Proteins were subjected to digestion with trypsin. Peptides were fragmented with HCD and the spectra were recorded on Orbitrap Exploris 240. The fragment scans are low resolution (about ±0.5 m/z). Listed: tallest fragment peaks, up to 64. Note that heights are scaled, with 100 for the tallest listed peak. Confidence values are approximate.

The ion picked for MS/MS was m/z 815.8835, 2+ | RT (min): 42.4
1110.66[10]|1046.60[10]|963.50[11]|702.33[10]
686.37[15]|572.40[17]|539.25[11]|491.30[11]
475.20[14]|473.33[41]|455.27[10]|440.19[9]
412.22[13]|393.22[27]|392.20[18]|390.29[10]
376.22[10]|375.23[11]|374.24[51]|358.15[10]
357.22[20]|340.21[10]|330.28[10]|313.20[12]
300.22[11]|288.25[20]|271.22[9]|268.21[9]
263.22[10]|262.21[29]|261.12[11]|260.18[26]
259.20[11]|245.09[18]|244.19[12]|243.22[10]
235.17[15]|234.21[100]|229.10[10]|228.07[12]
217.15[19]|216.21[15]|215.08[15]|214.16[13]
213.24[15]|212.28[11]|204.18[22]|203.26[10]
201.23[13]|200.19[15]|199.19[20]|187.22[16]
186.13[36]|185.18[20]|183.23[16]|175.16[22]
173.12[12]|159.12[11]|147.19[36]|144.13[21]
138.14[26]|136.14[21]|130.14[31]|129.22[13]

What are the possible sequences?
NFMQM(ox)DEFVVNLK - 99%

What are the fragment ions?
129.22: y_1-H2O, 130.14: y_1-NH3, 147.19: y_1, 234.21: a_2, 243.22: y_2-NH3, 244.19: b_2-H2O, 245.09: b_2-NH3, 260.18: y_2, 262.21: b_2, 357.22: y_3-NH3, 374.24: y_3, 393.22: b_3, 473.33: y_4, 572.40: y_5, 963.50: y_8, 1110.66: y_9

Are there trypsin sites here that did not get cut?
Count: 0.

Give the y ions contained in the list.
y1, y2, y3, y4, y5, y8 and y9.

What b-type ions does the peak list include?
b2 and b3.